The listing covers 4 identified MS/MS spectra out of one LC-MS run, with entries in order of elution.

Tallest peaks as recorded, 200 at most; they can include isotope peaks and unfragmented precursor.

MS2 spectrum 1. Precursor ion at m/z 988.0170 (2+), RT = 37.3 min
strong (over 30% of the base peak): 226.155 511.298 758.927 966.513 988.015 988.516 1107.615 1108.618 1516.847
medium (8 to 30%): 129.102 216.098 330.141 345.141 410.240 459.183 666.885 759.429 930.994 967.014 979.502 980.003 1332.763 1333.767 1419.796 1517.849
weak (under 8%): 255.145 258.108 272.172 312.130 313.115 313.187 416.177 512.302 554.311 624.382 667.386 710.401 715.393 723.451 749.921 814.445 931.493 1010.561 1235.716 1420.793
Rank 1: (+43.01)-ASQEPSPKPGTEVIPAAPR (very strong)
Formula: C85H139N25O29; Matched intensity: 90%; Measured neutral mass: 1974.019 Da
Peak identities: 216.098 is internal SQ; 226.155 is internal PK; 255.145 is y2-NH3; 258.108 is internal QE; 272.172 is y2; 312.130 is b3-H2O; 313.115 is b3-NH3; 313.187 is internal SPK; 330.141 is b3; 345.141 is internal SQE; 410.240 is internal PSPK; 459.183 is b4; 511.298 is y5; 512.302 is y5 isotope; 554.311 is y11^2; 624.382 is y6; 666.885 is y13^2; 667.386 is y13^2 isotope; 710.401 is y14^2; 723.451 is y7; 749.921 is y15-H2O^2; 758.927 is y15^2; 759.429 is y15^2 isotope; 814.445 is y16-H2O^2; 930.994 is y18^2; 931.493 is y18^2 isotope; 979.502 is precursor-NH3^2; 980.003 is precursor-NH3^2 isotope; 988.015 is precursor^2; 988.516 is precursor^2 isotope; 1010.561 is y10; 1107.615 is y11; 1108.618 is y11 isotope; 1235.716 is y12; 1332.763 is y13; 1333.767 is y13 isotope; 1419.796 is y14; 1420.793 is y14 isotope; 1516.847 is y15; 1517.849 is y15 isotope

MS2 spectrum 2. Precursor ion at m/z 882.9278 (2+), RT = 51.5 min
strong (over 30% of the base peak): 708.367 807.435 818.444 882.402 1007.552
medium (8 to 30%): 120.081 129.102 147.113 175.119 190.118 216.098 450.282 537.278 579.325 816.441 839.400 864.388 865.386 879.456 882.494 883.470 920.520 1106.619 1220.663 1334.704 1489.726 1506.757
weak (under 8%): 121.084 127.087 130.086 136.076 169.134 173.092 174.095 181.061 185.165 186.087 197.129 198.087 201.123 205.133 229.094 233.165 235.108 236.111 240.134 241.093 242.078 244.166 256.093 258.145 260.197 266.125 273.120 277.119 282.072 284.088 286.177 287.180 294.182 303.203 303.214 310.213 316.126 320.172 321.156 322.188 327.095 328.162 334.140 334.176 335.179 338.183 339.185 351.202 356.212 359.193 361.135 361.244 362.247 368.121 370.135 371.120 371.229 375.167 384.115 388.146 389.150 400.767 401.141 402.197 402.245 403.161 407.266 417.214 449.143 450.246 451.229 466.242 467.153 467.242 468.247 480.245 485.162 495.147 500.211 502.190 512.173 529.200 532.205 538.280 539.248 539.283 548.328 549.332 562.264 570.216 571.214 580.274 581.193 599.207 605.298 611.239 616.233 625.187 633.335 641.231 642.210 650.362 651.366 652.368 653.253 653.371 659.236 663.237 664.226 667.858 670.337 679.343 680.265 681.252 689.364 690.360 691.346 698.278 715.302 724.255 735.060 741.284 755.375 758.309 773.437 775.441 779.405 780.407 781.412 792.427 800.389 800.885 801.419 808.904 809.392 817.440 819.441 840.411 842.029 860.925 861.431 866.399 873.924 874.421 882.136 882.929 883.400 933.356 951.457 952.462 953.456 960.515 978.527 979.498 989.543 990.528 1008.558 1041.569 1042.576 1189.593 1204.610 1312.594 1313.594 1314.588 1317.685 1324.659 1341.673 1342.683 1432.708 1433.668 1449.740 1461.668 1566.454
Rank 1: (+43.01)-SQGDNNVSLVEEFRK (very strong)
Formula: C73H117N23O28; Matched intensity: 40%; Measured neutral mass: 1763.841 Da
Peak identities: 120.081 is imm(F); 129.102 is y1-H2O; 130.086 is y1-NH3; 147.113 is y1; 186.087 is internal QG; 201.123 is internal SL; 229.094 is internal NN; 241.093 is b2-H2O; 242.078 is b2-NH3; 277.119 is internal EF; 303.214 is y2; 316.126 is b3; 328.162 is internal NNV; 401.141 is internal GDNN; 450.282 is y3; 562.264 is internal EEFR; 579.325 is y4; 641.231 is b6-H2O; 642.210 is b6-NH3; 659.236 is b6; 667.858 is y11^2; 690.360 is y5-H2O; 691.346 is y5-NH3; 708.367 is y5; 741.284 is b7-NH3; 758.309 is b7; 807.435 is y6; 808.904 is y14-H2O^2; 809.392 is y14-NH3^2; 873.924 is precursor-H2O^2; 874.421 is precursor-H2O^2 isotope; 882.929 is precursor^2; 920.520 is y7; 989.543 is y8-H2O; 990.528 is y8-NH3; 1007.552 is y8; 1008.558 is y8 isotope; 1106.619 is y9; 1220.663 is y10; 1317.685 is y11-NH3; 1334.704 is y11; 1432.708 is y12-NH3; 1449.740 is y12; 1489.726 is y13-NH3; 1506.757 is y13

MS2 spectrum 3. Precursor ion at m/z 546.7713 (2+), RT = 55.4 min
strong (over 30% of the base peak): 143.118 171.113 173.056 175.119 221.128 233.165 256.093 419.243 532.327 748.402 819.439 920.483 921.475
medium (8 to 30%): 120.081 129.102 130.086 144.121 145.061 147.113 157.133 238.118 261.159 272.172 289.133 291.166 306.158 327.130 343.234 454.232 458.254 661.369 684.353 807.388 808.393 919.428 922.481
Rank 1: (+43.01)-ETASELLMR (very strong)
Formula: C44H77N13O17S; Matched intensity: 47%; Measured neutral mass: 1091.528 Da
Peak identities: 145.061 is a1; 173.056 is b1; 175.119 is y1; 256.093 is b2-H2O; 289.133 is y2-NH3; 306.158 is y2; 327.130 is b3-H2O; 419.243 is y3; 532.327 is y4; 661.369 is y5; 748.402 is y6; 819.439 is y7; 920.483 is y8

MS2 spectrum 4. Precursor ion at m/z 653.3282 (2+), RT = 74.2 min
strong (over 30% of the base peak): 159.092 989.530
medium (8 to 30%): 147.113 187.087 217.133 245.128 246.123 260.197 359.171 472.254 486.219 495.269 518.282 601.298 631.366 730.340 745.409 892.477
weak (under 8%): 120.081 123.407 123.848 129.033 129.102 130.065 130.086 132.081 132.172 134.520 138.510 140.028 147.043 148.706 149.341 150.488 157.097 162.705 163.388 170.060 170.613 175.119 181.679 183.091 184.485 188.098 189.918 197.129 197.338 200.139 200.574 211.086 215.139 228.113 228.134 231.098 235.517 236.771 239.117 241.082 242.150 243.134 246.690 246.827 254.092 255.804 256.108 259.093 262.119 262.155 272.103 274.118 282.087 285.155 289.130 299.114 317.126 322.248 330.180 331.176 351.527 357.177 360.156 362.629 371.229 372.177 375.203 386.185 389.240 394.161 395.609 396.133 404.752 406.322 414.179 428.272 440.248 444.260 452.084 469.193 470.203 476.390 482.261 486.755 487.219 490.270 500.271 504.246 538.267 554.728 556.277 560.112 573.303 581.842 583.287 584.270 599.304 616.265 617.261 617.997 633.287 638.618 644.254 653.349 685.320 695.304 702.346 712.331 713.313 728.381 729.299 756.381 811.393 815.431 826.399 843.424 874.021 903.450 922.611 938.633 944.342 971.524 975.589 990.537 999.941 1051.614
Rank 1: (+43.01)-SWPFNLEEIK (very strong)
Formula: C61H88N14O18; Matched intensity: 69%; Measured neutral mass: 1304.642 Da
Peak identities: 120.081 is imm(F); 129.102 is y1-H2O; 130.086 is y1-NH3; 147.113 is y1; 159.092 is imm(W); 200.139 is internal NL-CO; 215.139 is internal LE-CO; 217.133 is internal PF-CO; 228.134 is internal NL; 231.098 is internal EE-CO; 241.082 is internal EE-H2O; 243.134 is internal LE; 245.128 is internal PF; 259.093 is internal EE; 260.197 is y2; 262.119 is internal FN; 289.130 is a2; 299.114 is b2-H2O; 317.126 is b2; 357.177 is internal NLE; 359.171 is internal PFN; 371.229 is y3-H2O; 372.177 is internal LEE; 375.203 is internal FNL; 386.185 is a3; 389.240 is y3; 414.179 is b3; 472.254 is internal PFNL; 486.219 is internal NLEE; 486.755 is y8-NH3^2; 487.219 is internal NLEE isotope; 495.269 is y8^2; 500.271 is y4-H2O; 504.246 is internal FNLE; 518.282 is y4; 601.298 is internal PFNLE; 631.366 is y5; 728.381 is y6-NH3; 730.340 is internal PFNLEE; 745.409 is y6; 892.477 is y7; 971.524 is y8-H2O; 989.530 is y8; 990.537 is y8 isotope

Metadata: Organism: Homo sapiens. Experimental condition: clinical group: histologically normal; time: adult; material: CD4+ T cells; extract: basic reversed-phase peptide fractionation; method: basic reversed-phase fractionation, LTQ Orbitrap Elite; fraction: 16. Enzyme used for proteolysis: trypsin. Acquired with HCD fragmentation.